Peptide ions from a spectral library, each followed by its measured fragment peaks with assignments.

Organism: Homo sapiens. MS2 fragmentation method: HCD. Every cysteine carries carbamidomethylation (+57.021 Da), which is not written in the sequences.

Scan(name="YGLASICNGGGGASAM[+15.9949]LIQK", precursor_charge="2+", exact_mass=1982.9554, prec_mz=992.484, mz_array=[110.071,129.102,133.043,136.076,138.055,143.118,147.113,168.065,175.118,204.088,221.092,226.154,242.150,244.166,254.149,257.161,258.144,272.161,275.171,289.153,311.169,334.176,341.218,358.175,361.150,377.219,388.254,403.197,405.214,446.239,464.248,474.232,492.246,501.339,516.284,584.375,587.312,614.347,648.370,719.408,742.441,769.408,769.915,778.421,806.444,863.453,934.499,953.605,1041.579,1048.545,1105.567,1155.621,1215.635,1216.621,1219.603,1282.749,1315.641,1362.608,1379.641,1428.729,1492.727,1515.771,1579.761,1580.740], intensity_array=[193,458,215,345,360,176,380,223,182,221,541,194,305,312,197,332,519,157,527,199,175,904,999,156,168,193,300,650,344,174,200,367,232,296,241,179,156,185,190,175,158,154,187,637,363,143,237,304,336,352,533,231,280,163,469,707,665,203,768,222,208,249,333,154], ion=["","y1-H2O","Imm-C(cam)","Imm-Y","","","y1","","","","b2","","int(IQ)","","int(LAS-H2O)","y2-H2O","y2-NH3","int(LAS)","y2","","","b3","","","","a4","y3","","b4","","a5","b5-H2O","b5","y4","","y5-CH4SO","","","y5","y6","y7-CH4SO","","","","y7","","y9","","","y11","y12","","","","y13","","y14-CH4SO","y14-NH3","y14","y15-CH4SO","y15","","y16",""])
Confidence in the match: 99%